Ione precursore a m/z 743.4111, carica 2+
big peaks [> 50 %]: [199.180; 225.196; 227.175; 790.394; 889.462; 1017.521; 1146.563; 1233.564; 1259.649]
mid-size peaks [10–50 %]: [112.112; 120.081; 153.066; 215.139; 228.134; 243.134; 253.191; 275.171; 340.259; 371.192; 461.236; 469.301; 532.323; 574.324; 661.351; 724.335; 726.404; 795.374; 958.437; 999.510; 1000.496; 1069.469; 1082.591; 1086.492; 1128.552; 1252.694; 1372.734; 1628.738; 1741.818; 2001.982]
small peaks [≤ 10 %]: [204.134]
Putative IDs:
* ILLEQVESLGEAGK: almost certain
Calculated mass: 1484.8086 Da | Mass error: -0.7 ppm | Explained intensity: 64% | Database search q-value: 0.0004 | Order not shown by the fragments: G10-E11, G13-K14
Annotated peaks: y2 +GK at 204.134; y3 +A at 275.171; y5 +GE at 461.236; y6 +L at 574.324; y7 +S at 661.351; y8 +E at 790.394; y9 +V at 889.462; y10 +Q at 1017.521; y11 +E at 1146.563; y12 +L at 1259.649; y13 +L at 1372.734; b2 +IL at 227.175; b3 +L at 340.259; b4 +E at 469.301; y10-H2O at 999.510; y10-NH3 at 1000.496; y11-H2O at 1128.552; a2 at 199.180; int(LE-CO) at 215.139; int(QV) at 228.134; int(LE) at 243.134; int(LEQ) at 371.192

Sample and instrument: Sample species: Nicotiana benthamiana. Sample details: material: leaf nuclear fractions and isolated Cajal bodies; extract: fluorescence-activated sorted nuclei and particles, crosslink reversed; method: label-free, Orbitrap Exploris 480, top20 HCD; pooled peak list. Digestion: trypsin. Peaks come from MaxQuant's processed lists, in which most multiply charged fragments are given as 1+.